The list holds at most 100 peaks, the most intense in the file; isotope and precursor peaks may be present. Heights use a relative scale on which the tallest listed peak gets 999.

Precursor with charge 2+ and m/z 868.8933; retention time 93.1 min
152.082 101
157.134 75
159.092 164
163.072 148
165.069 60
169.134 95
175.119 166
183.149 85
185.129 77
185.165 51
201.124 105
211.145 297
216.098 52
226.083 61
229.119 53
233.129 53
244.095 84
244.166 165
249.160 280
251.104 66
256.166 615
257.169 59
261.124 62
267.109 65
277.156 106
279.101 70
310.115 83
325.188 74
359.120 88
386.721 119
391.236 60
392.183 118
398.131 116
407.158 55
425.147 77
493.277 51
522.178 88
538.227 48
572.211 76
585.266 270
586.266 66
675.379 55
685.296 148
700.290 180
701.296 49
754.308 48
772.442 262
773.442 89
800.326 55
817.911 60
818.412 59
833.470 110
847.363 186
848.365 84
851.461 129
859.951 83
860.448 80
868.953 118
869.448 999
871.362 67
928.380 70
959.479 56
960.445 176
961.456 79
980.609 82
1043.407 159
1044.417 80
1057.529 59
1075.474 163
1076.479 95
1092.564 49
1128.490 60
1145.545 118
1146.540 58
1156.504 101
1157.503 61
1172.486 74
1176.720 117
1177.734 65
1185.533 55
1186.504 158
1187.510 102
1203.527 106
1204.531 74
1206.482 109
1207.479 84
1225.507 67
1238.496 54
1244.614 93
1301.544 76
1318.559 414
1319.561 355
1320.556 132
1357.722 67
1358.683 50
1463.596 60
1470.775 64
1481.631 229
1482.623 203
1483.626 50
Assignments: y2 (163.07); y6 (585.27); y7 (700.29); y8 (847.36); y9 (960.45); y10 (1075.47); y11 (1203.53); y12 (1318.56); y13 (1481.63); b3 (256.17); y11-H2O (1185.53); y11-NH3 (1186.50); y12-NH3 (1301.54); y13-H2O (1463.60); int DHG (310.12); int DQD (359.12); int LYD (392.18); int YDQ (407.16); b3 M+1 (257.17); y6 M+1 (586.27); y7 M+1 (701.30); y8 M+1 (848.37); y9 M+1 (961.46); y10 M+1 (1076.48); y11-NH3 M+1 (1187.51); y11 M+1 (1204.53); y12 M+1 (1319.56); y12 M+2 (1320.56); y13 M+1 (1482.62); y13 M+2 (1483.63)
Call: AALYDQDLFDHGDLSG
Certainty: high
Calculated monoisotopic mass: 1735.7689 Da
Mass error: +1.8 ppm
Matched intensity: 38%
Bonds covered: 9 of 15
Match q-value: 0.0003
Observed mass: 1735.772 Da
Order not shown by the fragments: A1-L3, H11-L14, S15-G16

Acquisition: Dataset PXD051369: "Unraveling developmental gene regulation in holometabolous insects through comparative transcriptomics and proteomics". The origin of the sample is Bombyx mori. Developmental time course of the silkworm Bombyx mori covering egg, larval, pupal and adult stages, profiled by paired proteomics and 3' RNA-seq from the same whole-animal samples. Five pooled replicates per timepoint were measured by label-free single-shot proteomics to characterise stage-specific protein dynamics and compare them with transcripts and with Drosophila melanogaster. Sample conditions: material: whole animal; time: pupa, day 3 post-pupation; stage: pupa. Proteolysis: trypsin. Instrument: Orbitrap Exploris 480 (fragmentation by HCD).